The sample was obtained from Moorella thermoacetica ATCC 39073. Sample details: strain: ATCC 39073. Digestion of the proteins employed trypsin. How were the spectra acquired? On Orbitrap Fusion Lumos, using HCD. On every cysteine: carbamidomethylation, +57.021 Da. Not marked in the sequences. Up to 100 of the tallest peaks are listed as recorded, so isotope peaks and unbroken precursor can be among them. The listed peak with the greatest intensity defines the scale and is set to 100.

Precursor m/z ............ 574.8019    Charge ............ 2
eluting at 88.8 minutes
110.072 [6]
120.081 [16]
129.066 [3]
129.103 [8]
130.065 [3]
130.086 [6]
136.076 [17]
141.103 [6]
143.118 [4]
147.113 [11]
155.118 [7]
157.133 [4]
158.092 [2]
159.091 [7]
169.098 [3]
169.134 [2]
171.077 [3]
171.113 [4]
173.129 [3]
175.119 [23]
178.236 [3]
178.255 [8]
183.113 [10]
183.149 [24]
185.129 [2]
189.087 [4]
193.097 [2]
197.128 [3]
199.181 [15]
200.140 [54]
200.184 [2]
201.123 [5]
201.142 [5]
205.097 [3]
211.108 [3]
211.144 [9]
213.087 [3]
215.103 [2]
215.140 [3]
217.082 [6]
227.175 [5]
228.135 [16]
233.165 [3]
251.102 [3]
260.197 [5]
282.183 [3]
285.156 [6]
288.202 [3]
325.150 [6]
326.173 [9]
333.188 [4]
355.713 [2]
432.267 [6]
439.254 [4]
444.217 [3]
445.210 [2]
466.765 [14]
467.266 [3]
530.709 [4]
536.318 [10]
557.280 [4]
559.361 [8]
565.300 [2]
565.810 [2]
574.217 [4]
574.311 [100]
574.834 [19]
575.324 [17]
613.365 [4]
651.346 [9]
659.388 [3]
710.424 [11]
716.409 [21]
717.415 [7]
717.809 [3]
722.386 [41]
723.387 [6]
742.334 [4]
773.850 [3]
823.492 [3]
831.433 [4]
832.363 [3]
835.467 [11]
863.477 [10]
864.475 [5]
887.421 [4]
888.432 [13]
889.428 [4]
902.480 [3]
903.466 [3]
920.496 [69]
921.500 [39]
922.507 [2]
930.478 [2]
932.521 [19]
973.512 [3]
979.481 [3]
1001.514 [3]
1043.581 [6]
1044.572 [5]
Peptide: TDPIADFLTR [confident, 99%]
Molecular formula: C51H81N13O17 | Calculated monoisotopic mass: 1147.5873 Da | Explained intensity: 20% | Bonds covered: 6 of 9 | Neutral mass: 1147.589 Da
Explained peaks: 120.081 (imm F), 158.092 (y1-NH3), 175.119 (y1), 189.087 (a2), 217.082 (b2), 282.183 (internal-PIA), 326.173 (y5++), 466.765 (y8++), 467.266 (y8++ M+1), 536.318 (y4), 651.346 (y5), 722.386 (y6), 723.387 (y6 M+1), 742.334 (b7-H2O), 835.467 (y7), 932.521 (y8)